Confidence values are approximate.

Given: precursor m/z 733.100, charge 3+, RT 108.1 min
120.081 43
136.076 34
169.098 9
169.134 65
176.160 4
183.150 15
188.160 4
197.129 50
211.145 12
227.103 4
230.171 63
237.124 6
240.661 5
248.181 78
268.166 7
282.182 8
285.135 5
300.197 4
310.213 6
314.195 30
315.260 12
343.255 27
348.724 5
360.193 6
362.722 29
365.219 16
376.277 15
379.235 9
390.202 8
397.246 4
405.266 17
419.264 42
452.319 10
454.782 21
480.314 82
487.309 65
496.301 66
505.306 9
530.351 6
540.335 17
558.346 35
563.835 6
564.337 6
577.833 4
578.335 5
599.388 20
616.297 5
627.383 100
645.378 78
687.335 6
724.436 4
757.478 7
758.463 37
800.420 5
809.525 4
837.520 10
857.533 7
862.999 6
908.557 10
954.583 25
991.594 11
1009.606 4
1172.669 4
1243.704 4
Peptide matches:
  [+229.1629]-IHFPLATYAPVISAE[-18.0106]K[+229.1629], high
Mods: a TMT 6/10/11-plex tag on the N-terminus, dehydration on E15 and a TMT 6/10/11-plex tag on K16
Chemical formula: C100[13C]8H167N21[15N]2O25
Calculated mass: 2196.2713 Da
Cleavages seen: 15 of 15
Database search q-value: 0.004
Precursor neutral mass: 2196.278 Da
Fragment ions:
120.081 43 imm F
136.076 34 imm Y
169.098 9 AP internal
169.134 65 PV-CO internal
176.160 4 ?
183.150 15 PL-CO internal
188.160 4 ?
197.129 50 PV internal
211.145 12 PL internal
227.103 4 ?
230.171 63 whole tag
237.124 6 ?
240.661 5 b2++
248.181 78 ?
268.166 7 APV internal
282.182 8 PLA internal
285.135 5 HF internal
300.197 4 ?
310.213 6 PVI internal
314.195 30 b3++
315.260 12 a1
343.255 27 b1
348.724 5 ?
360.193 6 ?
362.722 29 b4++
365.219 16 ?
376.277 15 y1
379.235 9 ?
390.202 8 ?
397.246 4 PVIS internal
405.266 17 ?
419.264 42 b5++
452.319 10 a2
454.782 21 b6++
480.314 82 b2
487.309 65 y2
496.301 66 b7-H2O++
505.306 9 b7++
530.351 6 ?
540.335 17 y3-H2O
558.346 35 y3
563.835 6 ?
564.337 6 ?
577.833 4 b8-H2O++
578.335 5 b8-H2O++ M+1
599.388 20 a3
616.297 5 ?
627.383 100 b3
645.378 78 y4
687.335 6 ?
724.436 4 b4
757.478 7 ?
758.463 37 y5
800.420 5 ?
809.525 4 a5
837.520 10 b5
857.533 7 y6
862.999 6 ?
908.557 10 b6
954.583 25 y7
991.594 11 b7-H2O
1009.606 4 b7
1172.669 4 b8
1243.704 4 b9

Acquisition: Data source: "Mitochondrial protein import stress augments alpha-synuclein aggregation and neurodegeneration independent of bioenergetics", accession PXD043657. The sample comes from Mus musculus. The sample: material: spinal cord, Triton X-100 insoluble fraction; extract: 0.5% Triton X-100 insoluble fraction. The sample was digested using trypsin. The instrument used was Orbitrap Fusion Lumos.